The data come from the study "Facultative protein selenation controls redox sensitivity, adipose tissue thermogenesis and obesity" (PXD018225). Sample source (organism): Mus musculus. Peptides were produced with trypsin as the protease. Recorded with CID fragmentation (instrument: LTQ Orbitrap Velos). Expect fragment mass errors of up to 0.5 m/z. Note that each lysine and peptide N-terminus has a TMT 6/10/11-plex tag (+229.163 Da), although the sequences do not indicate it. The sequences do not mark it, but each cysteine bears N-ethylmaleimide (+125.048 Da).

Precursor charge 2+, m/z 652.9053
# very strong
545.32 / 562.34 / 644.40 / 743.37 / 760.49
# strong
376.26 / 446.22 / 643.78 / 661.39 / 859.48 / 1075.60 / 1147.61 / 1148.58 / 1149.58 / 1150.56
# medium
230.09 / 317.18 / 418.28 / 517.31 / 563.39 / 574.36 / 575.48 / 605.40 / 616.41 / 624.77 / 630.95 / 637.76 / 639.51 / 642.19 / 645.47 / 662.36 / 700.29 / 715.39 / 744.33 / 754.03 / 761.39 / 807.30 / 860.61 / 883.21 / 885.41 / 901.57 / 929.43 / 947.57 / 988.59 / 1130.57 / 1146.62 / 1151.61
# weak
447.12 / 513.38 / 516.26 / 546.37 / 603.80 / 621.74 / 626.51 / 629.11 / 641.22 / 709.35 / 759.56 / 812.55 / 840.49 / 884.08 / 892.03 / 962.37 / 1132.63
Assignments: 376.26 is y1+, 562.34 is y2+, 661.39 is y3+, 760.49 is y4+, 859.48 is y5+, 988.59 is y6+, 317.18 is b1+, 446.22 is b2+, 545.32 is b3+, 743.37 is b5+, 929.43 is b6+, 418.28 is a2+, 517.31 is a3+, 616.41 is a4+, 715.39 is a5+, 901.57 is a6+, 643.78 is prec-H2O++, 447.12 is b2+ isotope, 546.37 is b3+ isotope, 563.39 is y2+ isotope, 662.36 is y3+ isotope, 744.33 is b5+ isotope, 761.39 is y4+ isotope, 860.61 is y5+ isotope
Top hit: SEVVVWK, probability 0.99
Mods: only the fixed ones
Formula: C56[13C]8H103N11[15N]2O15
Theoretical neutral mass: 1303.7906 Da
Bonds covered: 6 of 6
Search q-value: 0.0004